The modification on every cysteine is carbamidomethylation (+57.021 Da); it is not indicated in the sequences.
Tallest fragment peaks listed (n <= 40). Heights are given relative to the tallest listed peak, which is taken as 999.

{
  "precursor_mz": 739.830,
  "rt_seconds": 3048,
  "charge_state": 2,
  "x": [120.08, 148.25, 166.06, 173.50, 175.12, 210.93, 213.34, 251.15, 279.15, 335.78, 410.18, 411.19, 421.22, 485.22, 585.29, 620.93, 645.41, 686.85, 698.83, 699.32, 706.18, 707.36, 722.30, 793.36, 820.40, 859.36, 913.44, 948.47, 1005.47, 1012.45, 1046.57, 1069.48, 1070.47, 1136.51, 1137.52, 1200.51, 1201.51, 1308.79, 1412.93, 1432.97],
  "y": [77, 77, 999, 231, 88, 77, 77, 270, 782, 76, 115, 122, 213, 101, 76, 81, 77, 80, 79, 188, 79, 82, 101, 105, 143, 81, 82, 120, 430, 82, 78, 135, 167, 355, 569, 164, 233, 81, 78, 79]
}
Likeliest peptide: (+27.99)-HIMGQNVADYM(+15.99)R [very likely]
Elemental formula: C61H95N19O20S2
Calculated monoisotopic mass: 1477.6442 Da
Matched intensity: 55%
Bond coverage: 6 of 11
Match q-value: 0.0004
Protein: Large ribosomal subunit protein uL18 (Rpl5, P47962)
Organism: Mus musculus
Measured neutral mass: 1477.645 Da
Peak annotations: 166.06 (b1), 175.12 (y1), 251.15 (a2), 279.15 (b2), 410.18 (b3), 421.22 (y3-64), 485.22 (y3), 820.40 (y7-64), 1005.47 (y9-64), 1012.45 (y8), 1069.48 (y9), 1070.47 (y9 iso1), 1200.51 (y10), 1201.51 (y10 iso1)

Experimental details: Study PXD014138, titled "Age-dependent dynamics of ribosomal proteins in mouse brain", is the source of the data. Species sampled: Mus musculus. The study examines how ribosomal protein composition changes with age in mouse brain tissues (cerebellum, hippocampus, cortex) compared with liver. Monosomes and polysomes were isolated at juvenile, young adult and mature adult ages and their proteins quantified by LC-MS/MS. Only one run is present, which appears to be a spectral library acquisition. Conditions of this sample: strain: CD-1 IGS. For digestion, trypsin was used. The experiment used Orbitrap Fusion as its mass spectrometer.